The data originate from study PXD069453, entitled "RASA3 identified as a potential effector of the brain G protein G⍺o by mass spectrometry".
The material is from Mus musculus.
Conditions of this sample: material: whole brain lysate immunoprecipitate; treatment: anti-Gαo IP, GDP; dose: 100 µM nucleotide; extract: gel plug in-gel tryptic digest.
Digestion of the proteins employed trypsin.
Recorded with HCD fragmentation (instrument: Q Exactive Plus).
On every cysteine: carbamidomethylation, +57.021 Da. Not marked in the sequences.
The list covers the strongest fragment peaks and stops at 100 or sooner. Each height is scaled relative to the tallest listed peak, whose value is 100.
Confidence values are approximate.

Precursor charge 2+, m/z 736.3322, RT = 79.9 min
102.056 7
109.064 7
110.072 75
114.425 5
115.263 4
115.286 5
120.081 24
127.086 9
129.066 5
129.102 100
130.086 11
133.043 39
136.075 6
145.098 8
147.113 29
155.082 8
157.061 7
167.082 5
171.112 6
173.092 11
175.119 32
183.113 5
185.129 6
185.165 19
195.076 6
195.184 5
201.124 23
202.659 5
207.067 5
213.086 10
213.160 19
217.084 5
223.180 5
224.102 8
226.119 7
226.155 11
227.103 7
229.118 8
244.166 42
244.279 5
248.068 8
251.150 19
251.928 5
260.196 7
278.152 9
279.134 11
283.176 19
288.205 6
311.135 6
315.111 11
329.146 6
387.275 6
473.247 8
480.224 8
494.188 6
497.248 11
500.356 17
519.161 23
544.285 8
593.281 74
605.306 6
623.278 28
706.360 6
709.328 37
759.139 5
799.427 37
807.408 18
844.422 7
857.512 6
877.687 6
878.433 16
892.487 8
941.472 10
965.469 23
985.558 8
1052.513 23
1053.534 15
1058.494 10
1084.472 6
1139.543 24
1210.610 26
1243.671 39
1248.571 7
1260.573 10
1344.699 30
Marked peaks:
| m/z | ion |
|---|---|
| 147.113 | y1 |
| 278.152 | y2 |
| 593.281 | y5 |
| 706.360 | y6 |
| 807.408 | y7 |
| 878.433 | y8 |
| 965.469 | y9 |
| 1052.513 | y10 |
| 1139.543 | y11 |
| 173.092 | b2 |
| 129.102 | y1-H2O |
| 130.086 | y1-NH3 |
| 155.082 | b2-H2O |
| 315.111 | b3-H2O |
| 145.098 | a2 |
| 133.043 | imm C(cam) |
Sequences that fit:
* ATCSSSATLPSMMK, probability 0.99
Calculated mass: 1470.6517 Da; Error: -1.2 ppm; Share of listed intensity explained: 32%; Bonds covered: 10 of 13; Protein: Neutral amino acid transporter A (Slc1a4, O35874); Taxon: Mus musculus; Neutral mass: 1470.650 Da; Cleavage: one end was not made by the enzyme; Residues whose order the peaks leave open: A1-T2, P10-M12